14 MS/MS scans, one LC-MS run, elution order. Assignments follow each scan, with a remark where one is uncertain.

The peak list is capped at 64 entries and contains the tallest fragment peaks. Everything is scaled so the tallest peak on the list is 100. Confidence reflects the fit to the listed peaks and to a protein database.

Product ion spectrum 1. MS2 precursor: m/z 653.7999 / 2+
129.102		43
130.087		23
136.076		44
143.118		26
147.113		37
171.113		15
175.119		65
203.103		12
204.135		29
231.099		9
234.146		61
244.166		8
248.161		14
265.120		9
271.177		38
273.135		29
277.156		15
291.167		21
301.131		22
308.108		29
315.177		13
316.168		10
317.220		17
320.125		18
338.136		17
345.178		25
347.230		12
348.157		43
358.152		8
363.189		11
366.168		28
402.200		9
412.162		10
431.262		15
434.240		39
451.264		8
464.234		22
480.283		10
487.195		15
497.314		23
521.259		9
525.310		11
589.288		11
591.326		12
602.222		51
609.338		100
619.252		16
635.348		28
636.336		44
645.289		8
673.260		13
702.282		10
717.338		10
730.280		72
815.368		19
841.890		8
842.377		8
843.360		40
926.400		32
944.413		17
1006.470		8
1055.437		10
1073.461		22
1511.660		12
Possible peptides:
  HYE[+57.0215]DQLTESK [low]
  HYED[+57.0215]QLTESK [very low]
Localization is not certain.
Explained peaks under the best match:
* 147.113 = y1
* 234.146 = y2
* 363.189 = y3
* 464.234 = y4
* 1006.470 = y8
* 301.131 = b2
* 487.195 = b3
* 602.222 = b4
* 730.280 = b5
* 843.360 = b6
* 944.413 = b7
* 1073.461 = b8
* 129.102 = y1-H2O
* 130.087 = y1-NH3
* 345.178 = y3-H2O
* 926.400 = b7-H2O
* 1055.437 = b8-H2O
* 273.135 = a2
* 702.282 = a5
* 815.368 = a6
* 645.289 = precursor-NH3++
* 136.076 = imm Y

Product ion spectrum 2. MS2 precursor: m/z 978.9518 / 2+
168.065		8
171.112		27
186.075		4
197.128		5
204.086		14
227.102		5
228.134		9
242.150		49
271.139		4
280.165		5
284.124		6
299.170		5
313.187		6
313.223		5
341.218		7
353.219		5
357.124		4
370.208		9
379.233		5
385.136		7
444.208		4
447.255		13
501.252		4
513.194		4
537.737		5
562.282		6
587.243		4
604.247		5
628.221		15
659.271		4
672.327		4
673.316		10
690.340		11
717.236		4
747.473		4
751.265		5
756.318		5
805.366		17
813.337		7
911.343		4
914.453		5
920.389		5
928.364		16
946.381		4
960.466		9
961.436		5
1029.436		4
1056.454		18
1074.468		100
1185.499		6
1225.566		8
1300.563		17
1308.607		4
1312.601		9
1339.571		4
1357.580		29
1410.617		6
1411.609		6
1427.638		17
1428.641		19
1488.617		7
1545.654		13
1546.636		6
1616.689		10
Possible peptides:
  AVAVAGMGPEPGDDQDK[+57.0215]DK [moderate]
  AVAVAGMGPEPGDDQDKD[+57.0215]K [very low]
Localization is not certain.
Explained peaks under the best match:
* 447.255 = y3
* 562.282 = y4
* 690.340 = y5
* 805.366 = y6
* 920.389 = y7
* 1074.468 = y9
* 537.737 = y9++
* 1300.563 = y11
* 1357.580 = y12
* 1488.617 = y13
* 1545.654 = y14
* 1616.689 = y15
* 171.112 = b2
* 242.150 = b3
* 341.218 = b4
* 672.327 = y5-H2O
* 673.316 = y5-NH3
* 1056.454 = y9-H2O
* 1185.499 = y10-H2O
* 1339.571 = y12-H2O
* 313.223 = a4
* 227.102 = PE internal
* 228.134 = VAG internal
* 284.124 = GPE internal
* 299.170 = AVAG internal
* 385.136 = PGDD internal
* 513.194 = PGDDQ internal
* 628.221 = PGDDQD internal

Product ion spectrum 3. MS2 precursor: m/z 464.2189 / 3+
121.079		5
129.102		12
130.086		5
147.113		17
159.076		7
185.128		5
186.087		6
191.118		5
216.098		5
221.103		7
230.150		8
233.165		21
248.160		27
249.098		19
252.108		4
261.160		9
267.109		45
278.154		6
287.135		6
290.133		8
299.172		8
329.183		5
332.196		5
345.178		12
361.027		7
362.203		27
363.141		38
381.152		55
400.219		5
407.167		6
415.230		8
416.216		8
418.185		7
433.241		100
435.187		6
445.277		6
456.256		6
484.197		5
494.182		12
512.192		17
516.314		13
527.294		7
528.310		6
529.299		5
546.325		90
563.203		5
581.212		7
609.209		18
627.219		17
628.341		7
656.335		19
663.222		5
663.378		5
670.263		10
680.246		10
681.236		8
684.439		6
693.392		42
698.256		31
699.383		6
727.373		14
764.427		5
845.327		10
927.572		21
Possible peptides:
  EHNMN[+0.9840]AFLANTK [very high]
Explained peaks:
* 147.113 = y1
* 248.160 = y2
* 362.203 = y3
* 433.241 = y4
* 546.325 = y5
* 693.392 = y6
* 764.427 = y7
* 267.109 = b2
* 381.152 = b3
* 512.192 = b4
* 627.219 = b5
* 698.256 = b6
* 845.327 = b7
* 129.102 = y1-H2O
* 130.086 = y1-NH3
* 230.150 = y2-H2O
* 345.178 = y3-NH3
* 415.230 = y4-H2O
* 416.216 = y4-NH3
* 528.310 = y5-H2O
* 529.299 = y5-NH3
* 249.098 = b2-H2O
* 363.141 = b3-H2O
* 494.182 = b4-H2O
* 609.209 = b5-H2O
* 680.246 = b6-H2O
* 681.236 = b6-NH3
* 484.197 = a4
* 670.263 = a6
* 185.128 = LA internal
* 186.087 = AN internal
* 216.098 = NT internal
* 233.165 = FL-CO internal
* 252.108 = HN internal
* 261.160 = FL internal
* 287.135 = ANT internal
* 299.172 = LAN internal
* 332.196 = AFL internal
* 400.219 = LANT internal

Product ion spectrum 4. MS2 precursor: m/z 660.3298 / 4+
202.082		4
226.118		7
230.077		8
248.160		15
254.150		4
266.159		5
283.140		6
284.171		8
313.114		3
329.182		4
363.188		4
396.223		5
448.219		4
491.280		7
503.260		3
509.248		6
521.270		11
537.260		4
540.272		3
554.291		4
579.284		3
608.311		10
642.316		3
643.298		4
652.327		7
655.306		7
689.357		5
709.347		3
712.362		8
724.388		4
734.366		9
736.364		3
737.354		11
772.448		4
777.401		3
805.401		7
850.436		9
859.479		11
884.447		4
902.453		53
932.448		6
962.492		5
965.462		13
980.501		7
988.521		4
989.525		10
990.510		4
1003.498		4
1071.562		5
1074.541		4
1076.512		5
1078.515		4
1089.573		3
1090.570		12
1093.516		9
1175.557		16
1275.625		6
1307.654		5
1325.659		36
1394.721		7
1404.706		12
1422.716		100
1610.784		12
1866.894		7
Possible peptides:
  ASLGPQLGAQGMPPAM[+57.0215]ATPAAGDKDTK [very low]
  ASLGPQLGAQGM[+57.0215]PPAMATPAAGDKDTK [very low]
Localization is not certain.
Explained peaks under the best match:
* 248.160 = y2
* 363.188 = y3
* 491.280 = y4
* 734.366 = y7
* 805.401 = y8
* 902.453 = y9
* 1003.498 = y10
* 1074.541 = y11
* 329.182 = b4
* 554.291 = b6
* 724.388 = b8
* 980.501 = b11
* 884.447 = y9-H2O
* 1175.557 = y24-NH3++
* 1275.625 = y26-NH3++
* 254.150 = b3-H2O
* 537.260 = b6-NH3
* 962.492 = b11-H2O
* 283.140 = GPQ internal
* 396.223 = LGPQ internal
* 540.272 = PAAGDK internal

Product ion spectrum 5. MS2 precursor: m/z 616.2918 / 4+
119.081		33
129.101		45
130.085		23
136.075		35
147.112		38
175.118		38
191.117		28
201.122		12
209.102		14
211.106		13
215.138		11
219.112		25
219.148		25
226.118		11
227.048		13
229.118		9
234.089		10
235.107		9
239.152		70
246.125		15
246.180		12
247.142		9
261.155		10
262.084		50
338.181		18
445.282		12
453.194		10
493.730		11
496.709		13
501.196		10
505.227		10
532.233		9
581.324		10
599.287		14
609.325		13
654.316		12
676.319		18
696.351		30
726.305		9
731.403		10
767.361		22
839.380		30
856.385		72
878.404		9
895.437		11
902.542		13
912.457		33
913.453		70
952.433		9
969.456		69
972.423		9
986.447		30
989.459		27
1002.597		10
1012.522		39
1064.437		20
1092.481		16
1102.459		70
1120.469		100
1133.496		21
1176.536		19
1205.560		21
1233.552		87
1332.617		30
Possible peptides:
  TEHTQNH[+57.0215]SQIVM[+15.9949]AEAMTYAVK [very low]
  TEH[+57.0215]TQNHSQIVM[+15.9949]AEAMTYAVK [very low]
  TEHTQNH[+57.0215]SQIVMAEAM[+15.9949]TYAVK [very low]
  [+57.0215]-TEHTQNHSQIVM[+15.9949]AEAMTYAVK [very low]
Localization is not certain.
Explained peaks under the best match:
* 147.112 = y1
* 246.180 = y2
* 581.324 = y5
* 235.107 = b4++
* 453.194 = b7++
* 496.709 = b8++
* 1120.469 = b9
* 1233.552 = b10
* 1332.617 = b11
* 129.101 = y1-H2O
* 130.085 = y1-NH3
* 1102.459 = b9-H2O
* 1092.481 = a9
* 1205.560 = a10
* 136.075 = imm Y

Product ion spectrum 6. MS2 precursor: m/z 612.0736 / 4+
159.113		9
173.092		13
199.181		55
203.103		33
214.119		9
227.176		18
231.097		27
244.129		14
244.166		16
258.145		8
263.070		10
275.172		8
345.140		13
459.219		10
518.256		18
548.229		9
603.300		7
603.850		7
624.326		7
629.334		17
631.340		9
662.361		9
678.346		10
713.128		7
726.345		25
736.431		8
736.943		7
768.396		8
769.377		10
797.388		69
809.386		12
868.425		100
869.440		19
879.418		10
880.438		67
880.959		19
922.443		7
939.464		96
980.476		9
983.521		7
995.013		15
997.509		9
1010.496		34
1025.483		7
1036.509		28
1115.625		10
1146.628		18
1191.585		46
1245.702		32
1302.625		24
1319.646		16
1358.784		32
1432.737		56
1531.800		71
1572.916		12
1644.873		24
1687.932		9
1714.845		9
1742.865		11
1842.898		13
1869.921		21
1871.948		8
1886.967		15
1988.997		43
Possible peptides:
  IITETQDIVLQH[+57.0215]QTHINEQK [high]
Explained peaks:
* 275.172 = y2
* 518.256 = y4
* 631.340 = y5
* 768.396 = y6
* 869.440 = y7
* 997.509 = y8
* 1191.585 = y9
* 1319.646 = y10
* 1432.737 = y11
* 1531.800 = y12
* 1644.873 = y13
* 1988.997 = y16
* 995.013 = y16++
* 227.176 = b2
* 258.145 = y2-NH3
* 980.476 = y8-NH3
* 1302.625 = y10-NH3
* 1742.865 = y14-NH3
* 199.181 = a2
* 345.140 = TQD internal

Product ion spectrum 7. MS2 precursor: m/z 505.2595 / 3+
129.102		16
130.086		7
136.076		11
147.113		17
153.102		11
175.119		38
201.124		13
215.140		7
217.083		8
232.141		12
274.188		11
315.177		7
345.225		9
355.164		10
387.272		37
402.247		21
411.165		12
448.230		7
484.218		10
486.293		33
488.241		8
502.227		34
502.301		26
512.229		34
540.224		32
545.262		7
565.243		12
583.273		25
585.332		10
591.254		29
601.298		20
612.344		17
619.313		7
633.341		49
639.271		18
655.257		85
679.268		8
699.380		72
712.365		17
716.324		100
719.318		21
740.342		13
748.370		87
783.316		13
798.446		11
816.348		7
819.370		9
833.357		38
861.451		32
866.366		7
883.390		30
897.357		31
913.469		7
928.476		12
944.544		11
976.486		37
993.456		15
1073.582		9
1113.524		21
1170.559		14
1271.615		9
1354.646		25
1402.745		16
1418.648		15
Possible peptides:
  ERTDVDVSN[-17.0265]LGIGR [moderate]
Explained peaks:
* 175.119 = y1
* 232.141 = y2
* 345.225 = y3
* 402.247 = y4
* 612.344 = y6
* 699.380 = y7
* 798.446 = y8
* 913.469 = y9
* 502.227 = b4
* 601.298 = b5
* 716.324 = b6
* 484.218 = b4-H2O
* 355.164 = SN[-17.0265]LG internal

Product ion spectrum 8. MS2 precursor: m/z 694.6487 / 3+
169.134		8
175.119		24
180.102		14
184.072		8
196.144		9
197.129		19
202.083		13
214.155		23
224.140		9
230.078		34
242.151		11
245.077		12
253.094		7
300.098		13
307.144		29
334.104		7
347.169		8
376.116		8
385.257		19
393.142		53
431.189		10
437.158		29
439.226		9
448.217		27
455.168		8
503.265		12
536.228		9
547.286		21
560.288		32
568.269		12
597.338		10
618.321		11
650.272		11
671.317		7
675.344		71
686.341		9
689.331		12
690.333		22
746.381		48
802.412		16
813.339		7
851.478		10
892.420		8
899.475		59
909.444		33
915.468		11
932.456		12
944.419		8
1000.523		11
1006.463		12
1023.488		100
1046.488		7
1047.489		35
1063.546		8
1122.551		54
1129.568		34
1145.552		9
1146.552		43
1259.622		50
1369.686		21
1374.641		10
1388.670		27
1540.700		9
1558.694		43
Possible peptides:
  NDYIW[+15.9949]DHVNYAGAVTGDR [moderate]
Explained peaks:
* 175.119 = y1
* 347.169 = y3
* 448.217 = y4
* 547.286 = y5
* 618.321 = y6
* 675.344 = y7
* 746.381 = y8
* 909.444 = y9
* 1023.488 = y10
* 1122.551 = y11
* 1259.622 = y12
* 1374.641 = y13
* 230.078 = b2
* 393.142 = b3
* 431.189 = y4-NH3
* 892.420 = y9-NH3
* 1006.463 = y10-NH3
* 1558.694 = y14-H2O
* 376.116 = b3-NH3
* 202.083 = a2
* 253.094 = DH internal
* 455.168 = W[+15.9949]DH internal

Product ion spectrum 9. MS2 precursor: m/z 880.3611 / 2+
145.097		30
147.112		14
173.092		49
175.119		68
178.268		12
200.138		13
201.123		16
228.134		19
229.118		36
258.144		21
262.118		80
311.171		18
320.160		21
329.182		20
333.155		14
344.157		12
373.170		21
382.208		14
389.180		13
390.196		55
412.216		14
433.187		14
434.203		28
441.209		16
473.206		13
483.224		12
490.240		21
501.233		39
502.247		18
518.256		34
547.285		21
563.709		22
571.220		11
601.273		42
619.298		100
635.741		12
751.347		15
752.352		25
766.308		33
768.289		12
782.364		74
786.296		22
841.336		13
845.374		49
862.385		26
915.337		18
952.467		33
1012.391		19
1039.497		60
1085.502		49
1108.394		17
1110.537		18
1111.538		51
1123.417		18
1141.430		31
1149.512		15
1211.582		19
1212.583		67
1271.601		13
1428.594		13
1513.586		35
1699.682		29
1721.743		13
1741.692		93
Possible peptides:
  VELYEGGEPEEWER plus a calcium ion in place of two protons (+37.947 Da), site not determined [high]
Explained peaks:
* 175.119 = y1
* 490.240 = y3
* 845.374 = y6
* 766.308 = y12++
* 229.118 = b2
* 786.296 = b7
* 915.337 = b8
* 1012.391 = b9
* 1141.430 = b10
* 601.273 = y4-H2O
* 1513.586 = y12-H2O
* 768.289 = b7-H2O
* 1123.417 = b10-H2O
* 201.123 = a2

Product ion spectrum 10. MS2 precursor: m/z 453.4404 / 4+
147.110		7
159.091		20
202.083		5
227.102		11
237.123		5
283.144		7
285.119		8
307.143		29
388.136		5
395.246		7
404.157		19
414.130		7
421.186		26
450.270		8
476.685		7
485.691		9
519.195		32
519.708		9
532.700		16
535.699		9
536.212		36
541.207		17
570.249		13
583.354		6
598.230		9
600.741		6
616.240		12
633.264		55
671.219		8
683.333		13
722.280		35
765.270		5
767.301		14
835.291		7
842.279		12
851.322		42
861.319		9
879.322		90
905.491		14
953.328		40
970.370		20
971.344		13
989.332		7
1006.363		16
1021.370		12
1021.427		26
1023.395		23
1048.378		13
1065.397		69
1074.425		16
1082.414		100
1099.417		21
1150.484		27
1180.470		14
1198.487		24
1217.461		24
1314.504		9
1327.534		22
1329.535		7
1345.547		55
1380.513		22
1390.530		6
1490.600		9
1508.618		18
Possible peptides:
  NSTYFVEWIPDNC[+57.0215]K and a calcium ion in place of two protons (+37.947 Da), position not fixed by the fragments [high]
Explained peaks:
* 147.110 = y1
* 307.143 = y2
* 421.186 = y3
* 536.212 = y4
* 633.264 = y5
* 1099.417 = y8
* 1198.487 = y9
* 1345.547 = y10
* 1508.618 = y11
* 202.083 = b2
* 879.322 = b7
* 1065.397 = b8
* 404.157 = y3-NH3
* 616.240 = y5-NH3
* 541.207 = y8-H2O++
* 1180.470 = y9-H2O
* 1327.534 = y10-H2O
* 1490.600 = y11-H2O
* 285.119 = b3-H2O
* 1048.378 = b8-NH3
* 851.322 = a7
* 414.130 = FVE[+37.9469] internal
* 159.091 = imm W

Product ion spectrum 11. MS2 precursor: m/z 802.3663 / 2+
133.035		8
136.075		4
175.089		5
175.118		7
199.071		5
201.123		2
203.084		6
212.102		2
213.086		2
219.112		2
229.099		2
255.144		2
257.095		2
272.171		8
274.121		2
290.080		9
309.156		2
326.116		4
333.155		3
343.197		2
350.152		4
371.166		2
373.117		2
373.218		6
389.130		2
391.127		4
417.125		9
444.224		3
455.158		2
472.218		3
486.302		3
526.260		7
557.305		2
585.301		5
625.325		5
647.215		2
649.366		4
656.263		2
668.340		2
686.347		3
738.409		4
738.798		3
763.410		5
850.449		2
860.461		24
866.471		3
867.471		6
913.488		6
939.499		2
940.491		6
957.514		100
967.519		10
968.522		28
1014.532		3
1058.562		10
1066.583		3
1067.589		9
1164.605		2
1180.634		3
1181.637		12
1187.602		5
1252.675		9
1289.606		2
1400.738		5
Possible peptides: unknown

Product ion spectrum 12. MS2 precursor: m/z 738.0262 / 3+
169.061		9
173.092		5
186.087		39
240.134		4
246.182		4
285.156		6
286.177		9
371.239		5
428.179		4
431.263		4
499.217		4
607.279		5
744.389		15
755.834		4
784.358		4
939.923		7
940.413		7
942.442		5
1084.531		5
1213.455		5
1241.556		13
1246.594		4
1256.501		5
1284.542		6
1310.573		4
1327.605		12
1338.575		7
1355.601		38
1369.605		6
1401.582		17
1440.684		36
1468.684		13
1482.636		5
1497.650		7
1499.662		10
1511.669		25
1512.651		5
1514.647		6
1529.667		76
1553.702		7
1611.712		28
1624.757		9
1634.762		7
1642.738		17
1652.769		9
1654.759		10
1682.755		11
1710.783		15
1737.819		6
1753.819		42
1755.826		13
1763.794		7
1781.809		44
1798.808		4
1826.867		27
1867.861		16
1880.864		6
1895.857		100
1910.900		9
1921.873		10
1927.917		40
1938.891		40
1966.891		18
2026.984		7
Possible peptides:
  ANVTALLPMYENLPSENAVK and a calcium ion in place of two protons (+37.947 Da), position not fixed by the fragments [high]
Explained peaks:
* 246.182 = y2
* 431.263 = y4
* 744.389 = y7
* 1529.667 = y13
* 1642.738 = y14
* 1755.826 = y15
* 1826.867 = y16
* 1927.917 = y17
* 2026.984 = y18
* 186.087 = b2
* 285.156 = b3
* 1241.556 = b11
* 1355.601 = b12
* 1468.684 = b13
* 1652.769 = b15
* 1781.809 = b16
* 1895.857 = b17
* 1966.891 = b18
* 1284.542 = y11-NH3
* 1737.819 = y15-H2O
* 1910.900 = y17-NH3
* 169.061 = b2-NH3
* 1338.575 = b12-NH3
* 1634.762 = b15-H2O
* 1763.794 = b16-H2O
* 1327.605 = a12
* 1440.684 = a13
* 1753.819 = a16
* 1867.861 = a17
* 1938.891 = a18
* 173.092 = TA internal
* 286.177 = TAL internal
* 428.179 = PSEN internal
* 499.217 = PSENA internal

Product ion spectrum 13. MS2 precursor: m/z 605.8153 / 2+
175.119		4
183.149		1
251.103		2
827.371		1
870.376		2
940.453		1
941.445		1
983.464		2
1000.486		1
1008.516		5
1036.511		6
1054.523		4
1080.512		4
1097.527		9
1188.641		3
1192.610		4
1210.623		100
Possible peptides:
  LPLWEVFER and a sodium ion in place of a proton (+21.982 Da), position not fixed by the fragments [low]
Explained peaks:
* 175.119 = y1
* 1000.486 = y7
* 1097.527 = y8
* 1036.511 = b8
* 870.376 = y6-NH3
* 983.464 = y7-NH3
* 1080.512 = y8-NH3
* 183.149 = a2
* 1008.516 = a8
* 1210.623 = precursor

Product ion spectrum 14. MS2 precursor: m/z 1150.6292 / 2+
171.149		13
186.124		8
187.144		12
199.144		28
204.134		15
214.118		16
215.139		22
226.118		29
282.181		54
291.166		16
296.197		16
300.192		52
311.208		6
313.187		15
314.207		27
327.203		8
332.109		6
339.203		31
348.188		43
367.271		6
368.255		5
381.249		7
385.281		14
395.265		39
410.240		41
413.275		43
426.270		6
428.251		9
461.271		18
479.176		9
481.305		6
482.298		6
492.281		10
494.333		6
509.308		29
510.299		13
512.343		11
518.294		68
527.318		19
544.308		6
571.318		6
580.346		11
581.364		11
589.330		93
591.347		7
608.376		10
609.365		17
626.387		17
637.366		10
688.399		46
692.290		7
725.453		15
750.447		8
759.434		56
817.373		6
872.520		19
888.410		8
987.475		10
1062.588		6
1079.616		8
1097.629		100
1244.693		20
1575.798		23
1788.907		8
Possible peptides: unknown

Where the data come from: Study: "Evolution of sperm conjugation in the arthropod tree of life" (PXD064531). Recorded for this sample: organism: Cuerna striata; material: spermatostyles (pooled from several males); extract: SDS-PAGE gel slice, in-gel tryptic digest; fraction: gel slice 3. Digestion was done with trypsin. Note that the instrument was Orbitrap Fusion Lumos.